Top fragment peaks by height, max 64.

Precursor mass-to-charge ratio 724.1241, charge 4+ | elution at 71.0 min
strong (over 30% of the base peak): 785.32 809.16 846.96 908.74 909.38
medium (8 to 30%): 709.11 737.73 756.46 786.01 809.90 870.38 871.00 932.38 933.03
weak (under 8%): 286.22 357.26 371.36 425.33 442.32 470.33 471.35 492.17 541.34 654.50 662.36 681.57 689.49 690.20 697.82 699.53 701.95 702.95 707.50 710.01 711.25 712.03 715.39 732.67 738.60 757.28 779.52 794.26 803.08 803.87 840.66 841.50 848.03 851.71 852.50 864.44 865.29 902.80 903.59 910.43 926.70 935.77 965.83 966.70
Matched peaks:
m/z 864.44: y7
m/z 737.73: y14^2
m/z 794.26: y15^2 +L
m/z 851.71: y16^2 +D
m/z 909.38: y17^2 +D
m/z 965.83: y18^2 +L
m/z 709.11: y20^3 +GH
m/z 756.46: y22^3 +AA
m/z 785.32: y23^3 +S
m/z 809.16: y24^3 +A
m/z 870.38: y26^3 +AL
m/z 932.38: y28^3 +AD
m/z 286.22: b3 +VAD
m/z 357.26: b4 +A
m/z 470.33: b5 +L
m/z 541.34: b6 +A
m/z 654.50: b14^2
m/z 871.00: b19-18^2 or b27^3
m/z 471.35: b5 13C
m/z 865.29: y7 13C
Rank 1: VADALASAAGHLDDLPGALSALSDLH(cam)AHK (30%) or VADALASAAGHLDDLPGALSALSDLHAH(cam)K (30%) or VADALASAAGHLDDLPGALSALSD(cam)LHAHK (10%) or something unlisted (30%)
The peaks do not settle the modification site.

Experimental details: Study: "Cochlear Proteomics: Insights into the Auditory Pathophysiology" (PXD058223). This sample is of Mus musculus origin. The sample: strain: BALB/c; material: cochlea. Protease for the digest: trypsin. Instrument: LTQ Orbitrap Velos (fragmentation by CID). Fragment tolerance: 0.5 m/z.